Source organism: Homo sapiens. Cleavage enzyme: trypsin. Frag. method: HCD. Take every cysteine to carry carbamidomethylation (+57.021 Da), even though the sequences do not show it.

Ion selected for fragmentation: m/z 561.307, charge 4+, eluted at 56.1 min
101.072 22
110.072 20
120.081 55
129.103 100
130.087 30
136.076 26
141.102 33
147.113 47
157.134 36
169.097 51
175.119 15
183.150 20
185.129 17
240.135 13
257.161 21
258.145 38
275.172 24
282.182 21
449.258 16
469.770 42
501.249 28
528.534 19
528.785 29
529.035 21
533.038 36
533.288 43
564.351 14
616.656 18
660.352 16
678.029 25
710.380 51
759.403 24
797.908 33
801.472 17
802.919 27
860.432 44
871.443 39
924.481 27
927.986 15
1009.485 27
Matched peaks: 147.113 -> y1; 275.172 -> y2; 660.352 -> y10^2; 759.403 -> y12^2; 802.919 -> y13^2; 860.432 -> y14^2; 924.481 -> y15^2; 616.656 -> y15^3; 678.029 -> y17^3; 710.380 -> y18^3; 533.038 -> y18^4; 282.182 -> b3; 797.908 -> b14^2; 927.986 -> b16^2; 129.103 -> y1-18; 130.087 -> y1-17; 257.161 -> y2-18; 258.145 -> y2-17; 183.150 -> a2; 141.102 -> int. PA-28; 157.134 -> int. AL-28; 169.097 -> int. PA; 185.129 -> int. AL; 101.072 -> imm. Q; 120.081 -> imm. F; 533.288 -> y18^4 iso1
Likeliest peptide: LPALKDSPTQEREELFIQK (0.99)
PTMs: none; Elemental formula: C100H164N26O32; Bond coverage: 12 of 18; Protein match: Serine/threonine-protein phosphatase 2A 56 kDa regulatory subunit delta isoform (PPP2R5D, Q14738); Location: 103-121; Protein's organism: Homo sapiens; Neutral mass: 2241.199 Da; Order not fixed by the main ion series: P8-T9, Q10-E14, L15-F16